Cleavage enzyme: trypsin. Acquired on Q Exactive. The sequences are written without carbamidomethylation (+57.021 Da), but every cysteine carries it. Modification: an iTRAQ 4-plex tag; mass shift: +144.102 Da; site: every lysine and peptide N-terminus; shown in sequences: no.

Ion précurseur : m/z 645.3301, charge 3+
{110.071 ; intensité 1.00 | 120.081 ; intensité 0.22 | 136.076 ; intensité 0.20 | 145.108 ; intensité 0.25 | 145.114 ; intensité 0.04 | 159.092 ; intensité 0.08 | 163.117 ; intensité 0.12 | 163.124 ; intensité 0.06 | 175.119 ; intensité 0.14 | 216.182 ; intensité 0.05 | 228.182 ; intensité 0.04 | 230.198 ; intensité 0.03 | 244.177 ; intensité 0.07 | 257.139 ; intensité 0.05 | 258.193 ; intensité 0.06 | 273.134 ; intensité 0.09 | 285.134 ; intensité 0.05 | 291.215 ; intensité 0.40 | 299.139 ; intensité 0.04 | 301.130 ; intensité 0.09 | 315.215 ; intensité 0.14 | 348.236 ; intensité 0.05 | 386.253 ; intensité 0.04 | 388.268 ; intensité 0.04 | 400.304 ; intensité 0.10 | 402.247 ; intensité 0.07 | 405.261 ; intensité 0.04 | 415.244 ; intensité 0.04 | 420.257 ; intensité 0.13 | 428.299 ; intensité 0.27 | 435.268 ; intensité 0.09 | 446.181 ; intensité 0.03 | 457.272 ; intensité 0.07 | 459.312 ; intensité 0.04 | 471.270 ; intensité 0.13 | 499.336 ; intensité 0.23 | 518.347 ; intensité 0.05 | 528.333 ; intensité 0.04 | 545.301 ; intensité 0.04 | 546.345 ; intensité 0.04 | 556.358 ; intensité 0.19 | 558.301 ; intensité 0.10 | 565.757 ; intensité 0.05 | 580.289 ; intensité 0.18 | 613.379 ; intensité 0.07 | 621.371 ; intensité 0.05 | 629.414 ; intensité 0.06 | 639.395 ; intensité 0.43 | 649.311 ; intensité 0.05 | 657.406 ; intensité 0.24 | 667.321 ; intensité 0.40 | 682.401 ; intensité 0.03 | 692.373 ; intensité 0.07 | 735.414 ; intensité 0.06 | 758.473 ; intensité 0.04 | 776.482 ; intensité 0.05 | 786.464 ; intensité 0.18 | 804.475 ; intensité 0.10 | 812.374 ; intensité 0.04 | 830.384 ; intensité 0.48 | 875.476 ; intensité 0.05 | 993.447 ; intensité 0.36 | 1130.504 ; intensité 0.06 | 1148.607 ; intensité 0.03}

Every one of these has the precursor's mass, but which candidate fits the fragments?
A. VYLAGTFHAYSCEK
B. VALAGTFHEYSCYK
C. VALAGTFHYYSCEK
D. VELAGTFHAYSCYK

C: VALAGTFHYYSCEK. b and y ions matched: 6 for A, 12 for B, 16 for C and 2 for D.

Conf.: 99%
Peaks accounted for: {"H immonium": 110.071, "F immonium": 120.081, "Y immonium": 136.076, "intact tag": 145.108, "a(1)": 216.182, "b(1)": 244.177, "FH-CO internal": 257.139, "HY-CO internal": 273.134, "FH internal": 285.134, "y(1)": 291.215, "HY internal": 301.130, "b(2)": 315.215, "a(3)": 400.304, "y(2)-H2O": 402.247, "y(2)": 420.257, "b(3)": 428.299, "b(8)++": 471.270, "b(4)": 499.336, "b(5)": 556.358, "y(7)++": 565.757, "y(3)": 580.289, "a(6)": 629.414, "b(6)-H2O": 639.395, "y(4)-H2O": 649.311, "b(6)": 657.406, "y(4)": 667.321, "a(7)": 776.482, "b(7)-H2O": 786.464, "b(7)": 804.475, "y(5)-H2O": 812.374, "y(5)": 830.384, "y(6)": 993.447, "y(7)": 1130.504}